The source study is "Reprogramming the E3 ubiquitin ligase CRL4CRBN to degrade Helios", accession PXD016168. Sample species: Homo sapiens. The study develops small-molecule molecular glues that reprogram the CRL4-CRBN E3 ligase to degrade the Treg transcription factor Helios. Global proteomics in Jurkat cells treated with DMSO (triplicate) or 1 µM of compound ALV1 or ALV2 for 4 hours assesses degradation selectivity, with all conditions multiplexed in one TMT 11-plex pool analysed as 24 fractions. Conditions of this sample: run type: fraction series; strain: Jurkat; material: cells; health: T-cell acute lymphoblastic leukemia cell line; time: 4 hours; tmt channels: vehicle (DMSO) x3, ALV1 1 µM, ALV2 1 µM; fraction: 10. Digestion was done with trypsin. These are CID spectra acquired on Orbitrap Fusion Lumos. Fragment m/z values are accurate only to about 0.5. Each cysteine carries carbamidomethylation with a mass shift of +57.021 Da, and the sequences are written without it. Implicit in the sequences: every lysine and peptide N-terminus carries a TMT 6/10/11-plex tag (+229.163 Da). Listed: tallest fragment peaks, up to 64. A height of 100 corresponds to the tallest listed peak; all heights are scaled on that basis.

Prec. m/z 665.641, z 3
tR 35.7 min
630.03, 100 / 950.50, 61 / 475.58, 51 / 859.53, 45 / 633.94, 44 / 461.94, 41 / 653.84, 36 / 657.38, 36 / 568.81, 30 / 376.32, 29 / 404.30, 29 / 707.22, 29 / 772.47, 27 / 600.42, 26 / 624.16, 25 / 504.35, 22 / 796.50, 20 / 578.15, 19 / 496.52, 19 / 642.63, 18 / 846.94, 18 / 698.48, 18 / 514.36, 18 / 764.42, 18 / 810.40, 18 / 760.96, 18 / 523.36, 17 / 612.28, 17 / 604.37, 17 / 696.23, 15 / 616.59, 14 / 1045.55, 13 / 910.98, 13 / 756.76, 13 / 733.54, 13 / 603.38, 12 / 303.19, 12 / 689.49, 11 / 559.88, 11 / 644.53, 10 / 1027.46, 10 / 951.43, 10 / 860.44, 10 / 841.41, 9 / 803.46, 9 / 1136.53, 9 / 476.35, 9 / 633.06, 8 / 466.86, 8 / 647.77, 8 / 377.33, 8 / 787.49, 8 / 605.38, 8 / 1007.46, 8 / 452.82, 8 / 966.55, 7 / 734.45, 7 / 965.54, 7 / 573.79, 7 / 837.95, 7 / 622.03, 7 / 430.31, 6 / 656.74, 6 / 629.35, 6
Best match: SM(ox)QDGWGESDGPVTGAR (high)
Matched intensity: 42%
Bonds covered: 10 of 16
Taxon: Homo sapiens
Neutral mass: 1993.901 Da
Order taken from the database: S1-G5, P12-V13, G15-A16
Ions assigned:
630.03, 100 "?" / 950.50, 61 "b6" / 475.58, 51 "?" / 859.53, 45 "y9" / 633.94, 44 "?" / 461.94, 41 "?" / 653.84, 36 "?" / 657.38, 36 "y7" / 568.81, 30 "b8^2" / 376.32, 29 "?" / 404.30, 29 "y4" / 707.22, 29 "?" / 772.47, 27 "y8" / 600.42, 26 "y6" / 624.16, 25 "?" / 504.35, 22 "?" / 796.50, 20 "b13^2" / 578.15, 19 "?" / 496.52, 19 "?" / 642.63, 18 "?" / 846.94, 18 "b14^2" / 698.48, 18 "b11^2" / 514.36, 18 "?" / 764.42, 18 "b5" / 810.40, 18 "?" / 760.96, 18 "?" / 523.36, 17 "y11^2" / 612.28, 17 "b9^2" / 604.37, 17 "?" / 696.23, 15 "?" / 616.59, 14 "y12^2" / 1045.55, 13 "y11" / 910.98, 13 "b16^2" / 756.76, 13 "?" / 733.54, 13 "?" / 603.38, 12 "b9-H2O^2" / 303.19, 12 "y3" / 689.49, 11 "b11-H2O^2 or b4-H2O" / 559.88, 11 "b8-H2O^2" / 644.53, 10 "?" / 1027.46, 10 "?" / 951.43, 10 "b6 isotope" / 860.44, 10 "y9 isotope" / 841.41, 9 "?" / 803.46, 9 "?" / 1136.53, 9 "b8" / 476.35, 9 "?" / 633.06, 8 "?" / 466.86, 8 "?" / 647.77, 8 "?" / 377.33, 8 "?" / 787.49, 8 "b13-H2O^2" / 605.38, 8 "?" / 1007.46, 8 "b7" / 452.82, 8 "?" / 966.55, 7 "?" / 734.45, 7 "?" / 965.54, 7 "?" / 573.79, 7 "?" / 837.95, 7 "b14-H2O^2" / 622.03, 7 "?" / 430.31, 6 "y9^2" / 656.74, 6 "?" / 629.35, 6 "?"